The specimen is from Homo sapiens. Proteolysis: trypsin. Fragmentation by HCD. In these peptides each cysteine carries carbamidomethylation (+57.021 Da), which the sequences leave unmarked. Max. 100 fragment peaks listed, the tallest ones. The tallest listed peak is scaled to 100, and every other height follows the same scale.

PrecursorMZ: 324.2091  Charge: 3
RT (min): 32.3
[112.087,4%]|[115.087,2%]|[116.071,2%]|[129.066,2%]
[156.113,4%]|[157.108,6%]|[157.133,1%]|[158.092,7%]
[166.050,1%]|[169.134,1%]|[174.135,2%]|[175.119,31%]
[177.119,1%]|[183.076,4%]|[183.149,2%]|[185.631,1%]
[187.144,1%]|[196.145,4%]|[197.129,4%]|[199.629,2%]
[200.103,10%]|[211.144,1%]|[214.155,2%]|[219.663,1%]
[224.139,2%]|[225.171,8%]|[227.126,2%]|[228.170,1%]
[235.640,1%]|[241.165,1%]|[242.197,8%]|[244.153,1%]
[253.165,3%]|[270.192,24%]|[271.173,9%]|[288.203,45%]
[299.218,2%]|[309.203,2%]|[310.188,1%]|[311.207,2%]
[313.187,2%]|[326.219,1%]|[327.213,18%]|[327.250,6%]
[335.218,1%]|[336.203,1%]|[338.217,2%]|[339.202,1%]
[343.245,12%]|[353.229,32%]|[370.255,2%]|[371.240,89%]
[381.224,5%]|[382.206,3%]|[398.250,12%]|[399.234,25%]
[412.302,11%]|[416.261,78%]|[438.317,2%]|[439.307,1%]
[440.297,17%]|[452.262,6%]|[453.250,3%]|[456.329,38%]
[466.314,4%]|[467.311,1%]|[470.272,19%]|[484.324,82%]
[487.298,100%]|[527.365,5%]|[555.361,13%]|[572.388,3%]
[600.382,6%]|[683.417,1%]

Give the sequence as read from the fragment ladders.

A neutral mass of 969.605 Da follows from the precursor at m/z 324.2091 with charge 3+.

The y series goes from the C-terminus, and its starting value is water plus a proton (19.018):
y1 175.119: +156.101 = R
y2 288.203: +113.084 = L/I
y3 416.261: +128.058 = Q
y4 487.298: +71.037 = A
y5 600.382: +113.084 = L/I
Going from the last y ion to the whole peptide (MH+): 370.23 = a stretch of undetermined residues

b series read N-terminus first; origin at a proton (1.007):
b2 270.192: +269.185 = a gap consistent with L/I + R
b3 371.240: +101.048 = T
b4 484.324: +113.084 = L/I
b5 555.361: +71.037 = A
b6 683.417: +128.056 = Q
Delta (MH+ - H2O - last b): 269.19 = a gap consistent with L/I + R

What the steps support is [gap 269.185]TLAQLR; they leave the rest open. Each L may be isoleucine.

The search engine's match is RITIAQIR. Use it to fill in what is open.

Gap 269.185 -> RI (269.185)
Its calculated mass is 969.608 Da, and the precursor gives 969.605.

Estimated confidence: 0.99
Assignments: 112.087 is imm R-NH3 | 157.108 is y1-H2O | 158.092 is y1-NH3 | 175.119 is y1 | 177.119 is b3-H2O++ | 200.103 is int(AQ) | 235.640 is y4-NH3++ | 242.197 is a2 | 244.153 is y4++ | 253.165 is b2-NH3 | 270.192 is b2 | 271.173 is y2-NH3 | 288.203 is y2 | 313.187 is int(IAQ) | 343.245 is a3 | 353.229 is b3-H2O | 371.240 is b3 | 398.250 is y3-H2O | 399.234 is y3-NH3 | 416.261 is y3 | 456.329 is a4 | 466.314 is b4-H2O | 470.272 is y4-NH3 | 484.324 is b4 | 487.298 is y4 | 527.365 is a5 | 555.361 is b5 | 600.382 is y5 | 683.417 is b6